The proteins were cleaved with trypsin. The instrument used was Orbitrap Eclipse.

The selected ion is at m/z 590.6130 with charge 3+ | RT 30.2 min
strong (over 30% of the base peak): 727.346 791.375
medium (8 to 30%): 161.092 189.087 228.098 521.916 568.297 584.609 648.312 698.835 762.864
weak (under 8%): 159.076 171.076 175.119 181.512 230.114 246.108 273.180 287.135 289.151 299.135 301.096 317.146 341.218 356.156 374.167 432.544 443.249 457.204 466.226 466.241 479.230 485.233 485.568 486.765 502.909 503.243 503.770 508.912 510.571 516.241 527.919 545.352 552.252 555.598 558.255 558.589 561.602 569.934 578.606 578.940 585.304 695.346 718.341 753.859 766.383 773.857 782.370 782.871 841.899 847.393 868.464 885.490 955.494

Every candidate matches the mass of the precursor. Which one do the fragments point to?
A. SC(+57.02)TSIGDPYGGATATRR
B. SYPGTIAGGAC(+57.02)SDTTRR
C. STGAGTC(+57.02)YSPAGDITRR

The answer is C, STGAGTC(+57.02)YSPAGDITRR. Matches among the b and y ions: 2 for A, 2 for B and 17 for C.

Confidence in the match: 99%
Peak annotations: 791.375 -> y15++, 727.346 -> y13++, 584.609 -> parent-H2O+++, 648.312 -> y11++, 762.864 -> y14++, 698.835 -> y12++, 189.087 -> b2, 568.297 -> y10++, 228.098 -> b3-H2O, 161.092 -> a2, 486.765 -> y9++, 527.919 -> y15+++, 782.871 -> y15-H2O++ 13C, 782.370 -> y15-H2O++, 718.341 -> y13-H2O++, 246.108 -> b3, 317.146 -> b4, 171.076 -> b2-H2O, 443.249 -> y8++, 561.602 -> y16+++, 289.151 -> a4, 545.352 -> y4, 841.899 -> y16++, 175.119 -> y1, 868.464 -> y8-NH3, 273.180 -> y4++, 955.494 -> y9-NH3, 885.490 -> y8, 159.076 -> internal TG, 299.135 -> b4-H2O, 753.859 -> y14-H2O++, 356.156 -> b5-H2O, 287.135 -> internal TGAG, 230.114 -> internal TGA, 457.204 -> b6-H2O, 508.912 -> y14+++, 374.167 -> b5